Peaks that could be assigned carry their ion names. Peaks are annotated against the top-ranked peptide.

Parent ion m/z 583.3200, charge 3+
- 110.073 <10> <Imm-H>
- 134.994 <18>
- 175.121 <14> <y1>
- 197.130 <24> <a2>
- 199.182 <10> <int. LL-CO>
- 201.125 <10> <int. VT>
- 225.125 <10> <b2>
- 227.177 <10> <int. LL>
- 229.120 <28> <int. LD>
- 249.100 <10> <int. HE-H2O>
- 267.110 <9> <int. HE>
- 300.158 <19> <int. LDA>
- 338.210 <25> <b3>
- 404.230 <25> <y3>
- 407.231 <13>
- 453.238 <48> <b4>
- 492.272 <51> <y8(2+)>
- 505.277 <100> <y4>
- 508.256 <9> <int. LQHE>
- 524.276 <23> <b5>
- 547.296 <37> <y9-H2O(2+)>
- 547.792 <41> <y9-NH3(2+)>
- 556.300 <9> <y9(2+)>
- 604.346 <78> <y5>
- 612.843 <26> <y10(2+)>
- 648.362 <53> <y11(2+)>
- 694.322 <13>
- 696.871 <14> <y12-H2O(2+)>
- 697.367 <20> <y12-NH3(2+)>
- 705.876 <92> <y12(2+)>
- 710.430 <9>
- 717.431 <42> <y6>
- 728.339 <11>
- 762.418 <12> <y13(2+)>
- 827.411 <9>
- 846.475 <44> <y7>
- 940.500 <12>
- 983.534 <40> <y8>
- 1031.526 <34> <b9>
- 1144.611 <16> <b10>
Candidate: (-17.03)-QLLDALQHELVTTQR
Estimated confidence: very high, 99%
Alternative assignments: -
Modified residues: cyclisation to pyroglutamate on the N-terminus; Formula: C76H126N22O25; Monoisotopic mass: 1746.9264 Da; Backbone bonds with an ion: 12 of 14; Protein match: HAUS augmin-like complex subunit 8 (HAUS8, Q9BT25); Protein positions: 260-274; Organism: Homo sapiens; Order not fixed by the main ion series: Q1-L2, T13-Q14

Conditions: Species of origin: Homo sapiens. Fragmentation = HCD.